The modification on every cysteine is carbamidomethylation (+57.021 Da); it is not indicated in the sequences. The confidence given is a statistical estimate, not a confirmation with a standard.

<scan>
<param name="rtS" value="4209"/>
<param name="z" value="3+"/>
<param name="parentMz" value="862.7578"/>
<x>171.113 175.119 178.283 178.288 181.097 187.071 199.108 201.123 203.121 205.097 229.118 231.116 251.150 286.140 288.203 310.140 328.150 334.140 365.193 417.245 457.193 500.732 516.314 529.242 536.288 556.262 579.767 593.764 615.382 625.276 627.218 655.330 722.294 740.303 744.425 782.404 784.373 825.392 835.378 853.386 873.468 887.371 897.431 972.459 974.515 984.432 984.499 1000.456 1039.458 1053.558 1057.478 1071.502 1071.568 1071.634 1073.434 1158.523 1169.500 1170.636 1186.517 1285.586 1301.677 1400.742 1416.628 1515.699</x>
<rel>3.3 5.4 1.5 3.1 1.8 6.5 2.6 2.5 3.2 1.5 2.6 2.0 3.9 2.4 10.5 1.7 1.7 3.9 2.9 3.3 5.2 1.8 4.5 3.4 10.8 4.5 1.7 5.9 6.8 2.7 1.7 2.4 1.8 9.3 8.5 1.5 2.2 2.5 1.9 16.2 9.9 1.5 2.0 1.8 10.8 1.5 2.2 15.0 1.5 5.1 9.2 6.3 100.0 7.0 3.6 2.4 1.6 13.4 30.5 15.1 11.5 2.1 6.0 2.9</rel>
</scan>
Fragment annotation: y9 (1071.568), b10 (1186.517), b7 (853.386), b11 (1285.586), b8 (1000.456), y10 (1170.636), y11 (1301.677), y9^2 (536.288), y8 (974.515), y2 (288.203), y7 (873.468), b6 (740.303), b9 (1057.478), y6 (744.425), y5 (615.382), internal GE (187.071), b12 (1416.628), b10^2 (593.764), y1 (175.119), internal PTEE (457.193), y9-H2O (1053.558), internal PTEEV (556.262), y4 (516.314), b2 (251.150), internal FGE (334.140), b9^2 (529.242), internal PT-CO (171.113), y3 (417.245), internal VM-CO (203.121), b3 (365.193), b13 (1515.699), b5 (625.276), internal PT (199.108), internal DL (229.118), a7 (825.392), internal DL-CO (201.123), a10 (1158.523), internal PTEEVV (655.330), internal GEV (286.140), y12 (1400.742), internal VM (231.116), b7-H2O (835.378), b8^2 (500.732), b6-H2O (722.294), internal PT-H2O (181.097), a8 (972.459), internal PTE (328.150), internal PTE-H2O (310.140), b10-NH3 (1169.500), internal FG (205.097), b9-H2O (1039.458)
Candidate: LHNMEDLFGEVMVPTEEVVEIR
Conf.: very strong, 99%
Molecular formula: C113H180N28O37S2 | Monoisotopic mass: 2585.2506 Da | Precursor error: +0.4 ppm | Explained intensity: 92% | Cleavages seen: 19 of 21 | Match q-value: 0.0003 | Source protein: Transcription termination/antitermination protein NusG (nusG, P0AFG1) | Residues: 32-53 | Organism: Escherichia coli | Order taken from the database: L1-H2, M4-E5

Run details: Sample: Escherichia coli. Conditions of this sample: run type: fraction series; strain: K12; material: affinity pull-down eluate from cell lysate; genotype: SPA-tagged nusG; treatment: anti-FLAG pull-down, bait NusG; extract: sulfo-SDA crosslinked tryptic peptides, peptide size exclusion fraction; fraction: SEC fraction 07. The sample was digested using trypsin. These spectra were measured on Orbitrap Fusion Lumos.